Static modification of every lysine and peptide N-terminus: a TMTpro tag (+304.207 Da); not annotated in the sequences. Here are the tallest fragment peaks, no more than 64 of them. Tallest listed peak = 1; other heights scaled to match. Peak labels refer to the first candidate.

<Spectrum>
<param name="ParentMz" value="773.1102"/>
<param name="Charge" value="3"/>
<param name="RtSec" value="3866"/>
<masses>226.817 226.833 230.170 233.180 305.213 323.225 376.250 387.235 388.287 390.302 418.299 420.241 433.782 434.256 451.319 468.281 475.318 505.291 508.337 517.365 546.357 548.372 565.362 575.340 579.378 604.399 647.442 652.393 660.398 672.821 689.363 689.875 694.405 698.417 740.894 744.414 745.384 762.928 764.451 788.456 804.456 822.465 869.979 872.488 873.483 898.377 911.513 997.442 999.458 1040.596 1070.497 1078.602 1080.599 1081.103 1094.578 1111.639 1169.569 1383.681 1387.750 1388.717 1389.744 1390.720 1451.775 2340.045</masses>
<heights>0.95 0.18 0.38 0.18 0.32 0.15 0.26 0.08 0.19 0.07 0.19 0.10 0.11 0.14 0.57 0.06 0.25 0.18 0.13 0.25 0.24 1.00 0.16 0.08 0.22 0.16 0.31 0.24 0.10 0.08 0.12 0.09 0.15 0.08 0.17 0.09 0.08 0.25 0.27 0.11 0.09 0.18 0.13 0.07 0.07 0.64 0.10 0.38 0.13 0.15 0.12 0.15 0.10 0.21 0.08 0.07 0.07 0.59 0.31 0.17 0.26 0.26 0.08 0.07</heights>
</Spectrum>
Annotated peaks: [(451.319, "y1"), (305.213, "intact tag"), (762.928, "b7(2+)"), (579.378, "y3"), (694.405, "y4"), (434.256, "b1"), (869.979, "b9(2+)"), (508.337, "y2"), (433.782, "b2(2+)"), (1451.775, "y10"), (698.417, "b6(2+)")]
Best hit: EKPTW[Dioxidation]LEVDAGK
Chance of being right: 35%
Runners-up: none found
Neutral mass: 2316.309 Da

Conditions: Protease: trypsin. Spectra from Orbitrap Fusion Lumos.